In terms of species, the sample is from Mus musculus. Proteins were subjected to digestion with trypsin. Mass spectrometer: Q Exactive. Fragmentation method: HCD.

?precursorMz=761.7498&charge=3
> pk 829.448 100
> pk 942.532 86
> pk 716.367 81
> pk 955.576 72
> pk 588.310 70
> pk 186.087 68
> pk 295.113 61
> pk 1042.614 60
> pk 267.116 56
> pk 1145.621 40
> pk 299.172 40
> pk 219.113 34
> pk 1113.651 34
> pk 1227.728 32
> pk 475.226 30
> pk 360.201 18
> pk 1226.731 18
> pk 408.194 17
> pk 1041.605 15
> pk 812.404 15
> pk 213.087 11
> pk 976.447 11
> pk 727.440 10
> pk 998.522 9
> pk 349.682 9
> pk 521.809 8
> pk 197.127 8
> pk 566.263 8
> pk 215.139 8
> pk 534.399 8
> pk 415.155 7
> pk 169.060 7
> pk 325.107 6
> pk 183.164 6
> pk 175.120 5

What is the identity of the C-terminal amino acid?
R = arginine.

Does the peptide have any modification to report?
No, none.

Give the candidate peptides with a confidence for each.
#1 GQILTLTTDNANVLLQIDNAR	99%

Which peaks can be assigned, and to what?
ion	m/z
y7	829.448
y8	942.532
y6	716.367
y5	588.310
b2	186.087
b3	299.172
y4	475.226
y3	360.201
y9	1041.605
b7	727.440
y6-H2O²⁺	349.682
int LT-H2O	197.127
int LT	215.139
int DNAN	415.155
b2-NH3	169.060
y1	175.120
Likely interfering peptide: YMLASPDVASILLK, charge 2, m/z 760.93; its peaks: b2 295.113, b3 408.194, b5 566.263, y9 955.576, y10 1042.614, y11 1113.651, y12 1226.731